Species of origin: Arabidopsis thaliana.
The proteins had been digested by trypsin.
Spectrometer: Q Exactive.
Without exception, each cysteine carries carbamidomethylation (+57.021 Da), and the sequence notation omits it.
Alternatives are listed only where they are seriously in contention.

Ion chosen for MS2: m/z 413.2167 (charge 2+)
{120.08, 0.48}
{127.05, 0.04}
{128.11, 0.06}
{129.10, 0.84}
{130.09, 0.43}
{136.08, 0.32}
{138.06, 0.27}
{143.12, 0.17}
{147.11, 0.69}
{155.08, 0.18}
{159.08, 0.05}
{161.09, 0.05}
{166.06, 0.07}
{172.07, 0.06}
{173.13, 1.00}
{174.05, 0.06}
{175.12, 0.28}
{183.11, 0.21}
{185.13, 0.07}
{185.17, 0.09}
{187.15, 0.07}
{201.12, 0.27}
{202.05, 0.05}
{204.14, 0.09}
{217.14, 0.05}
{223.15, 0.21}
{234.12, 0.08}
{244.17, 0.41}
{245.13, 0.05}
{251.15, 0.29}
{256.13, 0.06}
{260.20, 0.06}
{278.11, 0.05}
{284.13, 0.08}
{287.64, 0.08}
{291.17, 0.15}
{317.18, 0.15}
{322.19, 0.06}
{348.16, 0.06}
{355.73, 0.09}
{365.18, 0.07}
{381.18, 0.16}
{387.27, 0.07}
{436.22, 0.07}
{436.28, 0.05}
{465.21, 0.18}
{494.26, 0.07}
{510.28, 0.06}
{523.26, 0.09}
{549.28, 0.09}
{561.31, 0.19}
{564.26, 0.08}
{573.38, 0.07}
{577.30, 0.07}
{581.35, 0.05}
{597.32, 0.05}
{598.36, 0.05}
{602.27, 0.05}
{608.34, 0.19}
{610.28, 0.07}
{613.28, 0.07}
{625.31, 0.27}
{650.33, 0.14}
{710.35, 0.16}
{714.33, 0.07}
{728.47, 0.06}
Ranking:
1. SIMLM[Oxidation]SK - leaning, 80%
2. SLSM[Oxidation]MLK - doubtful, 10%
Measured neutral mass: 824.419 Da
Peak assignments under the best match:
- 147.11: y1
- 381.18: y3
- 494.26: y4
- 625.31: y5
- 201.12: b2
- 129.10: y1-H2O
- 130.09: y1-NH3
- 317.18: y3-CH4SO
- 561.31: y5-CH4SO
- 183.11: b2-H2O
- 173.13: a2
- 348.16: LM[Oxidation]S internal